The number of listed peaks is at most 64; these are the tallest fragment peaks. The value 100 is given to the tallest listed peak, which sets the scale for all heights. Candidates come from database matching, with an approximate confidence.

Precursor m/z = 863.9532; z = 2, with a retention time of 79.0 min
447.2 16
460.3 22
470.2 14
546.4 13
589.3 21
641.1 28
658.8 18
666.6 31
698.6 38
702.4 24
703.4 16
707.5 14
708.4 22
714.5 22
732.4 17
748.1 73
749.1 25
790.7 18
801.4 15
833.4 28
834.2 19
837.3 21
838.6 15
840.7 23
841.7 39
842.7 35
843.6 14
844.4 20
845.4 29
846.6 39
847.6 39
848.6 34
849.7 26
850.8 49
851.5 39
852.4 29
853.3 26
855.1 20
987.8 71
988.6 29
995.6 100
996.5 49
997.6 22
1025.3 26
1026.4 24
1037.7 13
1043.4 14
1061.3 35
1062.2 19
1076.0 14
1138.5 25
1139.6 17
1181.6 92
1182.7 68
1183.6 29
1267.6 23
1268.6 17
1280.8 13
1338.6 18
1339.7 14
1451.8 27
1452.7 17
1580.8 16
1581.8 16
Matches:
#1 TMVDVWHGVIEAIEK	90%
Modified residues: none
Theoretical neutral mass: 1725.8760 Da
Explained intensity: 47%
Bonds covered: 12 of 14
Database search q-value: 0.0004
Protein's organism: Streptococcus agalactiae
Residues whose order the peaks leave open: T1-M2, H7-G8
Assigned peaks:
995.6 → y9
1181.6 → y10
748.1 → y13++
1182.7 → y10 13C
996.5 → y9 13C
698.6 → y12++
641.1 → y11++
1451.8 → b13
1025.3 → b9
1138.5 → b10
702.4 → y6
1267.6 → b11
460.3 → y4
714.5 → b6-H2O
589.3 → y5
855.1 → prec-H2O++
1338.6 → b12
1268.6 → b11 13C
1139.6 → b10 13C
1452.7 → b13 13C
732.4 → b6
1580.8 → b14
447.2 → b4
1581.8 → b14 13C
801.4 → y7
1339.7 → b12 13C
1280.8 → y11
546.4 → b5

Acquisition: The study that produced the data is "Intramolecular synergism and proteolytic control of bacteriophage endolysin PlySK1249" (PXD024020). The study covers Streptococcus agalactiae FSL S3-026 and Streptococcus dysgalactiae subsp. equisimilis SK1249. The proteins were cleaved with trypsin. MS2 resolution: low (0.5 m/z tolerance).